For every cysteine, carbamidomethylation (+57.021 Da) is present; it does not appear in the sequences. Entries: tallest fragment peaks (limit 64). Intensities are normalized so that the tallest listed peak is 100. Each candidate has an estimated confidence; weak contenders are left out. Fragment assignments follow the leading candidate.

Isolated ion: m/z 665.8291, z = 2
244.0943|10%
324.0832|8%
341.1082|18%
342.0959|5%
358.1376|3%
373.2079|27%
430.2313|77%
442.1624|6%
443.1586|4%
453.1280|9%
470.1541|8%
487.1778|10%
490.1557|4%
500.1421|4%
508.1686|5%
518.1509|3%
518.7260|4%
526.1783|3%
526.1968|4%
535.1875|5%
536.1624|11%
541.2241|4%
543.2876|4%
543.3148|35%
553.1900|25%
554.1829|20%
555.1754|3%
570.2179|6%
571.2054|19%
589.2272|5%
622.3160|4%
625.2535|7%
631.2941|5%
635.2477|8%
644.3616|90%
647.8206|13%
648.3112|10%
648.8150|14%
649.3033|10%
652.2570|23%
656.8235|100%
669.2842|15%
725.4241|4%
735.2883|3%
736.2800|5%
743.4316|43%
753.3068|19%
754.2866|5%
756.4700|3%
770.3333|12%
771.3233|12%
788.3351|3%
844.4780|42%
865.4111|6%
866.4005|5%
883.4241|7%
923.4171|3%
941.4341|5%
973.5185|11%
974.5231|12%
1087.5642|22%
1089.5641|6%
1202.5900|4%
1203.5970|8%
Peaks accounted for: 373.2079 y3 +PEK | 430.2313 y4 +G | 543.3148 y5 +I | 644.3616 y6 +T | 743.4316 y7 +V | 844.4780 y8 +T | 973.5185 y9 +E | 1087.5642 y10 +N | 1202.5900 y11 +D | 244.0943 b2 +QD | 358.1376 b3 +N | 487.1778 b4 +E | 788.3351 b7 +TVT | 725.4241 y7-H2O | 341.1082 b3-NH3 | 470.1541 b4-NH3 | 570.2179 b5-H2O | 571.2054 b5-NH3 | 669.2842 b6-H2O | 770.3333 b7-H2O | 771.3233 b7-NH3 | 883.4241 b8-H2O | 656.8235 precursor-H2O^2 | 974.5231 y9 iso1
What it could be:
1. QDNETVTIGPEK, 99%
Mods: none
Calculated monoisotopic mass: 1329.6412 Da
Bond coverage: 9 of 11
Order not fixed by the main ion series: P10-K12

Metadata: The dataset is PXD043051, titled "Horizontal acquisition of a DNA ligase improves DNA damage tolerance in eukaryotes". Taxon: Adineta vaga. Experimental condition: material: whole animal soluble protein extract. Peptides were generated by digestion with trypsin. The mass spectrometer was timsTOF Pro.